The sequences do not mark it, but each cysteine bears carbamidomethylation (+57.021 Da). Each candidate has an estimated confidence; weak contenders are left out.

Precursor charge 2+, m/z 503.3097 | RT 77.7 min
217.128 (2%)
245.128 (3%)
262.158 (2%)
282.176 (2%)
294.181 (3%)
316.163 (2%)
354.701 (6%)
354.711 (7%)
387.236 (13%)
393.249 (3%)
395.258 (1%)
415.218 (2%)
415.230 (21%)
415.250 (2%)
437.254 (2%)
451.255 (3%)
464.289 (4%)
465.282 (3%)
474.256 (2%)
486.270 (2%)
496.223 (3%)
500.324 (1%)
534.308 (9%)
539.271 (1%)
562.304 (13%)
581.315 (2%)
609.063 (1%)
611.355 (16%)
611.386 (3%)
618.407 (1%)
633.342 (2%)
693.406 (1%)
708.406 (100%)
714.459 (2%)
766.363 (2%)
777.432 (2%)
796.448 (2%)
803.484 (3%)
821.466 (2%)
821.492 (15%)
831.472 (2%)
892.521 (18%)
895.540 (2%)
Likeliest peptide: LAIPFAVFK
Match probability: 0.99
Modifications: none
Chemical formula: C52H80N10O10
Backbone bonds with an ion: 7 of 8
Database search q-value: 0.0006
Observed mass: 1004.605 Da
Order taken from the database: F8-K9
Peak annotations:
708.406 → y6
415.230 → internal PFAV
892.521 → y8
611.355 → y5
821.492 → y7
562.304 → internal PFAVF
354.711 → y6 2+
464.289 → y4
294.181 → y2
393.249 → y3
245.128 → internal PF
316.163 → internal PFA

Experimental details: Sample from Flavobacterium johnsoniae. enzyme=trypsin. Data acquired on timsTOF Pro.